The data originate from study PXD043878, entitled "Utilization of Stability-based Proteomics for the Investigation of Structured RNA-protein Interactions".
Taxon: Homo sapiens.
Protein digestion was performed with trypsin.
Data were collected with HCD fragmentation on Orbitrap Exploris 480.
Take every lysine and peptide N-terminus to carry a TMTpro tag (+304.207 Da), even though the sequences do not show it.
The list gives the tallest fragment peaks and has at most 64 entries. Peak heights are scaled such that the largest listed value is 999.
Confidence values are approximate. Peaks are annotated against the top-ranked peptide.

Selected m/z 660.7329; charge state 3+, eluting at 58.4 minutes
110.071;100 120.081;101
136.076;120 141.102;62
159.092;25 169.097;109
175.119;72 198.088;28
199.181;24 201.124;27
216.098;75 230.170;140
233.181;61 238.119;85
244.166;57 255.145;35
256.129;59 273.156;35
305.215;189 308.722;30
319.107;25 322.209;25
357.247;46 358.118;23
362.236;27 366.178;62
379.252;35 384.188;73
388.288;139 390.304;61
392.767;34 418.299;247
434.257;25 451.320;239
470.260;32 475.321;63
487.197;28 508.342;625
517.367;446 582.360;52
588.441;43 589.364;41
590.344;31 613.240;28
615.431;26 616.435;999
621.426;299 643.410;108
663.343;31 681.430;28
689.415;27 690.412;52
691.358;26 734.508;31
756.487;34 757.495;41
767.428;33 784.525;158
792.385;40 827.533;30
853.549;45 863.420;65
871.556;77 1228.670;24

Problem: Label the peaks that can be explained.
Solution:
141.102  internal PA-28
169.097  internal PA
198.088  internal SQ-18
201.124  internal SL
216.098  internal SQ
238.119  internal PAS-18
256.129  internal PAS
305.215  whole tag
319.107  internal SQC
384.188  internal PASQ
390.304  a_1
418.299  b_1
451.320  y_1
487.197  internal PASQC
508.342  y_2
517.367  b_2
588.441  a_3
616.435  b_3
621.426  y_3
734.508  y_4
784.525  b_5
853.549  b_6-18
871.556  b_6
1228.670  b_10-18

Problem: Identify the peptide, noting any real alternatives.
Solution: LVVPASQCGSLIGK - 0.99

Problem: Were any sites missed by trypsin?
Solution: There are none.

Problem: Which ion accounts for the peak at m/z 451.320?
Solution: The identity of the m/z 451.320 peak is y_1: the last residue (K), charge 1+.

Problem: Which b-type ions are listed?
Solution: b1, b2, b3, b5 and b6.

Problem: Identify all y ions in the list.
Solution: y1, y2, y3 and y4.